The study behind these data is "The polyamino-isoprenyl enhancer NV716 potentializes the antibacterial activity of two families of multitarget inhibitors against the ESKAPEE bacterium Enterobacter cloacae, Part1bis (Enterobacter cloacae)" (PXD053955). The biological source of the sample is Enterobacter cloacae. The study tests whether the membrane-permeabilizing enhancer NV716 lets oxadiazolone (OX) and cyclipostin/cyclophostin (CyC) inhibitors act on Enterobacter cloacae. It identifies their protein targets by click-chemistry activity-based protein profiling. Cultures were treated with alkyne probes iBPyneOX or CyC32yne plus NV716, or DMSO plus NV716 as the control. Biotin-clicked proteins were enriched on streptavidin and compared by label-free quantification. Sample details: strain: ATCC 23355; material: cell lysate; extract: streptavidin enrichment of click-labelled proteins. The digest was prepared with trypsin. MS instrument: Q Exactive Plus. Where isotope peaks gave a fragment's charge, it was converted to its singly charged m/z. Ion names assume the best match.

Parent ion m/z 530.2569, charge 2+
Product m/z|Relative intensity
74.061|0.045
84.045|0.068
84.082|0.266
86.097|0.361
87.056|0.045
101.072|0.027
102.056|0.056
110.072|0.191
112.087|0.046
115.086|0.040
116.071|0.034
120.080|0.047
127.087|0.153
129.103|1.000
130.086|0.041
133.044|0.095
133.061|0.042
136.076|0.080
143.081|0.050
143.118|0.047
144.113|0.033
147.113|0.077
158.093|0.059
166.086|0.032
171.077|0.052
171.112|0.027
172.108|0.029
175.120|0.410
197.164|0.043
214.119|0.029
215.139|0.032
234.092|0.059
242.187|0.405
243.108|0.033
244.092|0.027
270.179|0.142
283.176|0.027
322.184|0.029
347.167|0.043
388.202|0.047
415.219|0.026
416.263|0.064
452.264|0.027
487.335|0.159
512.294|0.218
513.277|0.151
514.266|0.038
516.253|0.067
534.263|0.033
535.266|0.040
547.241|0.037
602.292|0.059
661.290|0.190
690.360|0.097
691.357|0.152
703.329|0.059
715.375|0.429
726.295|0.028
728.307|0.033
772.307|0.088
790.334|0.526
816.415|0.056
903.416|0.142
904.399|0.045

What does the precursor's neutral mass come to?
First m/z − 1.00728, then × 2: 1058.499 Da.

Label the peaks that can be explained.
- immonium E-18, 84.05
- immonium L/I, 86.10
- immonium N, 87.06
- immonium E, 102.06
- immonium R-17, 112.09
- a1, 129.10
- y1-17, 158.09
- y1, 175.12
- a2, 242.19
- internal-EN, 244.09
- b2, 270.18
- y3, 347.17
- y5, 547.24
- y6, 661.29
- y7, 790.33
- y8, 903.42

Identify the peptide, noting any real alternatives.
[Carbamidomethyl]-VLENAEGDR
ID confidence: strong
Could also be: none

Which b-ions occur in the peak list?
b2.

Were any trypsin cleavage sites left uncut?
Missed cleavages: none.